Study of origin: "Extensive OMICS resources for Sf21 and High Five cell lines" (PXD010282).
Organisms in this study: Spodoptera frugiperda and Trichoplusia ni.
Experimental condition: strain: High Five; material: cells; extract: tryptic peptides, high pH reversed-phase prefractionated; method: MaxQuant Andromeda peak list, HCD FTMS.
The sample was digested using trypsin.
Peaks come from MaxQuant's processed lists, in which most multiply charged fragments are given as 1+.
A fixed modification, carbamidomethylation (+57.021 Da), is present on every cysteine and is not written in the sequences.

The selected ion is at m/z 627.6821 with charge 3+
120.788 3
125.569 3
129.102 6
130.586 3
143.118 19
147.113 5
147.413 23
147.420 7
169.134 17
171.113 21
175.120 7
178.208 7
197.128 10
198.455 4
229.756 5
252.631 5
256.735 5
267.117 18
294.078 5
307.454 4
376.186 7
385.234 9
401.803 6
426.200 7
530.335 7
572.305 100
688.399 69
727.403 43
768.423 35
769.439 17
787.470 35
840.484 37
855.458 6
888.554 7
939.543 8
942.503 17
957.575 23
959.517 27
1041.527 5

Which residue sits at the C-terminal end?
Lysine (K).

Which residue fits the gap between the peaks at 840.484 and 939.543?
The match is valine (V): gap 99.059, residue mass 99.068.

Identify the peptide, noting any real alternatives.
KLIENEIVSSPVPVNDK [firm, 99%]

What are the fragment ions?
y1-H2O 129.102, y1 147.113, b3-H2O 2+ 169.134, internal-PV 197.128, y3 376.186, internal-PVND 426.200, y5 572.305, b6 727.403, y7 768.423, b7 840.484, y8 855.458, b8 939.543, y9 942.503

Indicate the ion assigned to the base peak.
m/z 572.305 is identified as y5, representing the last 5 residues (PVNDK), charge 1+.

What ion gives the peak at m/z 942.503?
The signal at m/z 942.503 corresponds to y9, namely the last 9 residues (SSPVPVNDK), charge 1+.

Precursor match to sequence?
The mass error is -0.5 ppm, as the calculated m/z is 627.6824.